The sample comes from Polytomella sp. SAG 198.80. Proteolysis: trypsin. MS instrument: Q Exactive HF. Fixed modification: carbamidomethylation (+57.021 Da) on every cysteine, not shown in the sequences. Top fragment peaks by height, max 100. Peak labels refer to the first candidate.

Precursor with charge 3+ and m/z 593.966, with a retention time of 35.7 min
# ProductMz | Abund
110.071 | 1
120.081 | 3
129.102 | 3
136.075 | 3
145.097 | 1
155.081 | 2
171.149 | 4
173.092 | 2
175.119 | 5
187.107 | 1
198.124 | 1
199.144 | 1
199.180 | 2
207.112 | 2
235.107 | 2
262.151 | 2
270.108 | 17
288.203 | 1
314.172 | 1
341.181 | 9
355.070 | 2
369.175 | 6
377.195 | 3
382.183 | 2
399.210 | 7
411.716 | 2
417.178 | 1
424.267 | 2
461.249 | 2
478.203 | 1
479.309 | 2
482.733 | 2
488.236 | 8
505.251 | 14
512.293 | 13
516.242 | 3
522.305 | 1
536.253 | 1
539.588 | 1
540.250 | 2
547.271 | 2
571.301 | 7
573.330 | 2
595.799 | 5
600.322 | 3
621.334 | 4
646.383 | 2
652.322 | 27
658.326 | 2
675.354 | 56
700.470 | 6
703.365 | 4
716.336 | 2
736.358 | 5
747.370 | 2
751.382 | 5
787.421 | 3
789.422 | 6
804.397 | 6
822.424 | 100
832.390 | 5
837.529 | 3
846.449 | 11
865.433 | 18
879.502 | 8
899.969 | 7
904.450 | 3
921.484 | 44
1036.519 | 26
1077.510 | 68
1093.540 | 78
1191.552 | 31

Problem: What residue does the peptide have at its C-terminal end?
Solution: Arginine, R.

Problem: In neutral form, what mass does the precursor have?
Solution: 1778.876 Da, calculated as (m/z − 1.00728) × 3.

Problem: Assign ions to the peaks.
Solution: y1 (175.119), y2 (288.203), y4 (505.251), y5 (652.322), y6 (751.382), y7 (865.433), y9 (1077.510), y10 (1191.552), b2 (199.144), b3 (314.172), y14-NH3^2+ (832.390), a2 (171.149), F immonium (120.081)

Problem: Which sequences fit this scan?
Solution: VVDFKNPDNVFGCLR (near certain)

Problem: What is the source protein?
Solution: Large ribosomal subunit protein bL25 beta domain-containing protein (PPAR00522_LOCUS485, A0A7S0UMH9, Polytomella parva), residues 160 to 174.

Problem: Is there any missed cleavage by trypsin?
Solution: Missed cleavages: 1; C-terminal to K5.

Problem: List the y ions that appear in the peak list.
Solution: y1, y2, y4, y5, y6, y7, y9 and y10.